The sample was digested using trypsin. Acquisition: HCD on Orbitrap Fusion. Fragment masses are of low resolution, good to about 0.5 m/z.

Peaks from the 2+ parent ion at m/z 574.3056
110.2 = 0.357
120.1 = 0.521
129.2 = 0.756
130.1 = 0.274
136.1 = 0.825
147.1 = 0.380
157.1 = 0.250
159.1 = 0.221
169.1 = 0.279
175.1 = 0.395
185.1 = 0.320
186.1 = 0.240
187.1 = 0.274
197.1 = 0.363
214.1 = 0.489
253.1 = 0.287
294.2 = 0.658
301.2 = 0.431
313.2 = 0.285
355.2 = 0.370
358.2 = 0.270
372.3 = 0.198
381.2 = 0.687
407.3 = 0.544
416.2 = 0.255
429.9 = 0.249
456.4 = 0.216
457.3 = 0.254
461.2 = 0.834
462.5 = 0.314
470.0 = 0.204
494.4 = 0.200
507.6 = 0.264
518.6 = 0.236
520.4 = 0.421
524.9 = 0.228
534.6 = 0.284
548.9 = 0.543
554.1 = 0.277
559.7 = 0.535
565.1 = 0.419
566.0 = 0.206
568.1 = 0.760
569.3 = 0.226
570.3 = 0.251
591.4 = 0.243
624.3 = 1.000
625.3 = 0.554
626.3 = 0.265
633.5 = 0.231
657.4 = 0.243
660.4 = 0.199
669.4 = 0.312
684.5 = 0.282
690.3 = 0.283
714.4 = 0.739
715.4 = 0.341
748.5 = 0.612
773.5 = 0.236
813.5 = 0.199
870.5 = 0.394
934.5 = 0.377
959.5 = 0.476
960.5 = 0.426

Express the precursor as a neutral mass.
In daltons, 1146.597, from (m/z − 1.00728) × 2.

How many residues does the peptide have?
Peptide length = 10 residues.

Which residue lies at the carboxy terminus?
It is lysine (K).

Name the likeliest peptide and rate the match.
VNGEDLLIM[Oxidation]K
ID confidence: near certain, 99%

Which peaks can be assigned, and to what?
- 147.1: y1
- 294.2: y2
- 407.3: y3
- 520.4: y4
- 633.5: y5
- 748.5: y6
- 934.5: y8
- 524.9: y9^2
- 214.1: b2
- 129.2: y1-18
- 197.1: b2-17
- 253.1: b3-18
- 565.1: precursor-18^2

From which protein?
Co-chaperonin GroES (groES, A0A147ISY4, Sphingomonas sanguinis), residues 77 to 86; it is shared, with other genes numbering 1.

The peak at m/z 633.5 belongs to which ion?
m/z 633.5 represents y5, namely the last 5 residues (LLIMK), charge 1+.

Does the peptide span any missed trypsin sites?
There are none.

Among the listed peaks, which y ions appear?
y1, y2, y3, y4, y5, y6, y8 and y9.